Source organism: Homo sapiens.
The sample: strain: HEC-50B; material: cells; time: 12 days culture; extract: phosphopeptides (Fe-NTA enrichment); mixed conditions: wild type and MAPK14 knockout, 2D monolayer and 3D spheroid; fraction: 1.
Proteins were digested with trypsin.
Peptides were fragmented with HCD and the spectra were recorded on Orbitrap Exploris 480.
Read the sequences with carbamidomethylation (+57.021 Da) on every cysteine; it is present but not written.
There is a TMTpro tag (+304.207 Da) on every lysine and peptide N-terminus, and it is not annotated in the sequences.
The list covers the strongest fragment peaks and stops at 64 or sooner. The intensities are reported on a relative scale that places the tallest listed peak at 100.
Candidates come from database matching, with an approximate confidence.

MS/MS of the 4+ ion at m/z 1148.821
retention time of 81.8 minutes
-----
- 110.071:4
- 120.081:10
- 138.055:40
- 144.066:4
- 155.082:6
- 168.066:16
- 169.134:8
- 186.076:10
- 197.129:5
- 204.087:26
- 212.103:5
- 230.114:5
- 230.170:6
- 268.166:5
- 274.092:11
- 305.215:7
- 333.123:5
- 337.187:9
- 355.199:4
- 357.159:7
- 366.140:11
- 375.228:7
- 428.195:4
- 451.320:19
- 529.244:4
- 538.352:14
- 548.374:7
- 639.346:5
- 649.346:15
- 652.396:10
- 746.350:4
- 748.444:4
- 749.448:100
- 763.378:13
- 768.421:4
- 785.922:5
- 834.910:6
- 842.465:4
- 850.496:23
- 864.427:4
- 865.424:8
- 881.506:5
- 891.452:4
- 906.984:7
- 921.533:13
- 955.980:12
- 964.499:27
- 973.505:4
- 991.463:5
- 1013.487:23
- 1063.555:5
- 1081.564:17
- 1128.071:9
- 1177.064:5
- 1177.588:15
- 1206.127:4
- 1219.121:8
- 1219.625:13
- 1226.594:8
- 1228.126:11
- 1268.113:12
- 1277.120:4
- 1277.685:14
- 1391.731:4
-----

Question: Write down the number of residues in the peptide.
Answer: Peptide length = 33 residues.

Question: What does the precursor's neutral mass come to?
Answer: 4591.255 Da, obtained as 4 × (m/z − 1.00728).

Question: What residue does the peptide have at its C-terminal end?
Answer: K, that is, lysine.

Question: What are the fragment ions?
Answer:
451.320 y1 +K
538.352 y2 +S
652.396 y3 +N
749.448 y4 +P
375.228 y4(2+)
850.496 y5 +T
921.533 y6 +A
1081.564 y7 +C
1277.685 y9 +PV
639.346 y9(2+)
1391.731 y10 +N
649.346 b3 +TQD
865.424 b5 +SE
834.910 b9(2+)
891.452 b10(2+) +L
955.980 b11(2+) +E
1013.487 b12(2+) +D
1177.064 b15(2+) +PTE
1226.594 b16(2+) +V
1277.120 b17(2+) +T
1063.555 y7-H2O
991.463 b7-H3PO4
785.922 b9-H3PO4(2+)
842.465 b10-H3PO4(2+)
906.984 b11-H3PO4(2+)
964.499 b12-H3PO4(2+)
1128.071 b15-H3PO4(2+)
1228.126 b17-H3PO4(2+)
1268.113 b17-H2O(2+)
155.082 PG internal
169.134 PV-CO internal
197.129 PV internal
212.103 NP internal
268.166 PGL internal
333.123 CAT internal
355.199 VTPG internal
357.159 PVC internal
428.195 PVCA internal
529.244 PVCAT internal
120.081 immonium F
305.215 tag ion

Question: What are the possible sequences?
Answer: TQDSEGS[Phospho]FKLEDPTEVTPGLSFFNPVCATPNSK (good, 95%)

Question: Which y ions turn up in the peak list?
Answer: y1, y2, y3, y4, y5, y6, y7, y9 and y10.

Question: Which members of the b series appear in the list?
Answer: b3, b5, b9, b10, b11, b12, b15, b16 and b17.

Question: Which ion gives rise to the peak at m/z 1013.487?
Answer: m/z 1013.487 is due to b12(2+), that is, the first 12 residues (TQDSEGSFKLED), charge 2+.